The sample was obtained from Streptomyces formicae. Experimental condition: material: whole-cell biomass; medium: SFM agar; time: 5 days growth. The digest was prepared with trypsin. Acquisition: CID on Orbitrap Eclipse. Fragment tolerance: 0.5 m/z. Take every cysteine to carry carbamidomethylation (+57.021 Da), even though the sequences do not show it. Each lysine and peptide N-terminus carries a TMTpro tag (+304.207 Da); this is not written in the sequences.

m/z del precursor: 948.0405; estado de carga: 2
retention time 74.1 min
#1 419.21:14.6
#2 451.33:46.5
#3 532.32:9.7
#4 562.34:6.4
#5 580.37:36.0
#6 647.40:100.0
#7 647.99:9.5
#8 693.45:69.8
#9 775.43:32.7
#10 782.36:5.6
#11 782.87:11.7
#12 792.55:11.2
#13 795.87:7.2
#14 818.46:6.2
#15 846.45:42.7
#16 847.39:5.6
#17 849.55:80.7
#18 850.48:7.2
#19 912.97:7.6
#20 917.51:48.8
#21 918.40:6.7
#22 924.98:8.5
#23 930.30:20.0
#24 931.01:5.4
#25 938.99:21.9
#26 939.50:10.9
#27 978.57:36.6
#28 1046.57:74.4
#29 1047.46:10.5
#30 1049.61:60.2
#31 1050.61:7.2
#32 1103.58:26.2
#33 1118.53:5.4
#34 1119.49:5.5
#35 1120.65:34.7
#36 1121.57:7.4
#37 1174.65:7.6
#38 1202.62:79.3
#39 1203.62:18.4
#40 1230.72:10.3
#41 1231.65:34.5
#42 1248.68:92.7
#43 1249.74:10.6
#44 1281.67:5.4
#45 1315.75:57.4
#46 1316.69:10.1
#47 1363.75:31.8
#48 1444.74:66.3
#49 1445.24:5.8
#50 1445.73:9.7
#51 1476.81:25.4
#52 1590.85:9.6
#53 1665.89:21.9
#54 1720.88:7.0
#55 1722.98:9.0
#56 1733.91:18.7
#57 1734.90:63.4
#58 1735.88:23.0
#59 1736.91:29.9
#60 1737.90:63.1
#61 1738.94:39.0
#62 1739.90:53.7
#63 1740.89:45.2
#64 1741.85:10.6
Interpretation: NLDQAAEGVLEK
Estimated confidence: 0.99
Mods: only the fixed ones; Chemical formula: C70[13C]14H141N17[15N]4O27; Explained intensity: 69%; From protein: AMP-dependent synthetase/ligase domain-containing protein (KY5_3206, A0A291Q9W1); Order taken from the database: none
Identified fragments:
ion	m/z
b3	647.40
y9	1248.68
y5	849.55
b9	1202.62
b7	1046.57
y3	693.45
b11	1444.74
y7	1049.61
b10	1315.75
b6	917.51
y1	451.33
b5	846.45
y6	978.57
y2	580.37
y8	1120.65
b4	775.43
y10	1363.75
b8	1103.58
y11	1476.81
prec-H2O++	938.99
b9 iso1	1203.62
b1	419.21
y4	792.55
y9 iso1	1249.74
b7 iso1	1047.46
y9-H2O	1230.72
b10 iso1	1316.69
b2	532.32
a9	1174.65
y8 iso1	1121.57
y7 iso1	1050.61
y5 iso1	850.48
b6 iso1	918.40
y2-H2O	562.34
a5	818.46
b5 iso1	847.39